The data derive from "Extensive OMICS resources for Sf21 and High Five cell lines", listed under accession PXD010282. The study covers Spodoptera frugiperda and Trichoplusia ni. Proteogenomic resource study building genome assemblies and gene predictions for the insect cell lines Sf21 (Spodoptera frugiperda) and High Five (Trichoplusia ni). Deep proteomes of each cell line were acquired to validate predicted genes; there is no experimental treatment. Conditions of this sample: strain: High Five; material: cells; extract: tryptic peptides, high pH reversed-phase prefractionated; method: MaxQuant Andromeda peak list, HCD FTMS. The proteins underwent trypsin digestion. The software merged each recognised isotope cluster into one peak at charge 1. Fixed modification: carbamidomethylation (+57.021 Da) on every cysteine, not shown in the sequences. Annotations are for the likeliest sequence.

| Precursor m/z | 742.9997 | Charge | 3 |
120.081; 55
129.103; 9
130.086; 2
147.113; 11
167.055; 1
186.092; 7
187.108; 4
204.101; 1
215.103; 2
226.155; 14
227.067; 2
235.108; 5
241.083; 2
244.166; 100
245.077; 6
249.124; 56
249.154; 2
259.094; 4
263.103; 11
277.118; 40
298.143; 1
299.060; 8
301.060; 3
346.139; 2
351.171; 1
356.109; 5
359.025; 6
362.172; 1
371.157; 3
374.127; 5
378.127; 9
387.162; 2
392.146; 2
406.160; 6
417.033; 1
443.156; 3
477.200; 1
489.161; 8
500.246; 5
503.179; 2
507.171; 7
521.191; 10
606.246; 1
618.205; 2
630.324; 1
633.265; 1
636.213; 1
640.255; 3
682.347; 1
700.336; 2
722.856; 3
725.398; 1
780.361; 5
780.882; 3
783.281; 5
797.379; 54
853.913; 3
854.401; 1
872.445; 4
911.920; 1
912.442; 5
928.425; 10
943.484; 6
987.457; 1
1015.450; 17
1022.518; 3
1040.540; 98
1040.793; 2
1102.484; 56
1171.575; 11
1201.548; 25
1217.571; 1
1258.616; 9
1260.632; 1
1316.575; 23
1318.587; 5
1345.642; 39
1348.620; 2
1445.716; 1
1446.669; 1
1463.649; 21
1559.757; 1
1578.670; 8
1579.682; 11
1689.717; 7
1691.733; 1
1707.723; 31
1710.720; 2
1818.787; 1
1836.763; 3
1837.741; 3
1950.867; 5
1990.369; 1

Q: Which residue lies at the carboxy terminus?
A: That is lysine (K).

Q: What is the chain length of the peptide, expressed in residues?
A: The peptide has 19 residues.

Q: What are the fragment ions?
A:
147.113: y1
244.166: y2
630.324: y5
872.445: y7
943.484: y8
1040.540: y9
1171.575: y10
1258.616: y11
1345.642: y12
722.856: y13^2+
1559.757: y14
780.361: y14^2+
853.913: y15^2+
1950.867: y17
277.118: b2
406.160: b3
521.191: b4
783.281: b6
129.103: y1-H2O
130.086: y1-NH3
226.155: y2-H2O
725.398: y6-H2O
1022.518: y9-H2O
503.179: b4-H2O
1579.682: b14-H2O
249.124: a2
187.108: internal-VS
215.103: internal-DV
227.067: internal-ED-H2O
235.108: internal-DF-CO
241.083: internal-EE-H2O
245.077: internal-ED
259.094: internal-EE
263.103: internal-DF
298.143: internal-PAE
362.172: internal-FDV
378.127: internal-DFD
387.162: internal-RDD
392.146: internal-EDF
477.200: internal-DFDV
500.246: internal-LRDD
507.171: internal-EDFD
120.081: imm F

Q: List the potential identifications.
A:
1. FEEDFDVSSMPAELRDDPK, probability 99%

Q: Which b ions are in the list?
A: b2, b3, b4 and b6.

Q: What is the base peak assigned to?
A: The peak at m/z 244.166 is assigned to y2, which represents the last 2 residues (PK), charge 1+.